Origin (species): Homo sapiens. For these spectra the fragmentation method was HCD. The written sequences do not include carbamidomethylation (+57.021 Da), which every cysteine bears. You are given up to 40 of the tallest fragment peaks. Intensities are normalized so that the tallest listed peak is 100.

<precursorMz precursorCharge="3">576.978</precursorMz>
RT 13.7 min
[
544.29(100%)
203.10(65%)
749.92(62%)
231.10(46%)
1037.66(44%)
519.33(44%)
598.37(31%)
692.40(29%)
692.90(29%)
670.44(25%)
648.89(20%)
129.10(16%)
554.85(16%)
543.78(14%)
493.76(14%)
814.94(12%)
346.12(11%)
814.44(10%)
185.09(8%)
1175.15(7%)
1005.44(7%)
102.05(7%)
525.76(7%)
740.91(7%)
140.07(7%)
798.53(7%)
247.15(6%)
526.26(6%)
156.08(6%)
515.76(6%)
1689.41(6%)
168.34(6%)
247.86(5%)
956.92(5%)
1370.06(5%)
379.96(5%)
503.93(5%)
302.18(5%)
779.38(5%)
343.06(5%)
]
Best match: TEN[+0.9840]STSAPAAKPKRAKA (almost certain)
Chemical formula: C72H125N23O26
Share of listed intensity explained: 64%
Source protein: Histone H1.0 (H1-0, P07305)
Order taken from the database: P8-A10, P12-A17
Assignments: immonium E 102.05; a2 203.10; b2 231.10; b3 346.12; y10^2+ 519.33; y11^2+ 554.85; y12^2+ 598.37; y13^2+ 648.89; y6 670.44; y14^2+ 692.40; y14^2+ isotope 692.90; y15-H2O^2+ 740.91; y15^2+ 749.92; y7 798.53; y16^2+ 814.44; y16^2+ isotope 814.94; y10 1037.66